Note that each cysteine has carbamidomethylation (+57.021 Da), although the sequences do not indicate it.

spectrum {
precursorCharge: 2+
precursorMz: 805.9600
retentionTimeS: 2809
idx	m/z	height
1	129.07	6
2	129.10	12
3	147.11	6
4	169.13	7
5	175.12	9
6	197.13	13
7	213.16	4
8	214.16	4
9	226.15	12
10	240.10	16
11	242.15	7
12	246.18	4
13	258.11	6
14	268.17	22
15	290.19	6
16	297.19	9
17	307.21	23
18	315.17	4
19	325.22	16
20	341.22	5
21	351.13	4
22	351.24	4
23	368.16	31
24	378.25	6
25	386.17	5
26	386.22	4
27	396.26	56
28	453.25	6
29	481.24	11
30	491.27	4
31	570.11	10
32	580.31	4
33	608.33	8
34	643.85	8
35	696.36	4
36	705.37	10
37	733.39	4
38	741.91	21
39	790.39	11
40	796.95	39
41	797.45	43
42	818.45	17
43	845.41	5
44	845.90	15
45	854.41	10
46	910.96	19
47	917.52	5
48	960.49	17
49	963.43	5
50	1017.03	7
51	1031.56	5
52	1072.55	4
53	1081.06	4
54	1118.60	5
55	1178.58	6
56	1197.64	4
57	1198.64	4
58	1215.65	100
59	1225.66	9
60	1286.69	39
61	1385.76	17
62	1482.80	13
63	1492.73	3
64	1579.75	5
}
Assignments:
- 175.12: y1
- 705.37: y6
- 818.45: y7
- 917.52: y8
- 1031.56: y9
- 1118.60: y10
- 1215.65: y11
- 608.33: y11^2+
- 1286.69: y12
- 643.85: y12^2+
- 1385.76: y13
- 1482.80: y14
- 741.91: y14^2+
- 226.15: b2
- 325.22: b3
- 396.26: b4
- 1197.64: y11-H2O
- 733.39: y14-NH3^2+
- 307.21: b3-H2O
- 378.25: b4-H2O
- 796.95: precursor-H2O^2+
- 797.45: precursor-NH3^2+
- 169.13: int(PV-CO)
- 197.13: int(PV)
- 213.16: int(VL)
- 214.16: int(QL-CO)
- 242.15: int(QL)
- 268.17: int(PVA)
- 1198.64: y11-H2O isotope
Peptide matches:
#1 KPVAPSNVLSMAQLR | very strong, 99%
Formula: C70H123N21O20S | Monoisotopic mass: 1609.8974 Da | Cleavages seen: 10 of 14 | From protein: DNA-directed RNA polymerase III subunit RPC5 (POLR3E, Q9NVU0) | Location: 260-274 | Precursor neutral mass: 1609.905 Da | Order taken from the database: S10-L14

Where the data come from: Source organism: Homo sapiens. The experiment used HCD for fragmentation.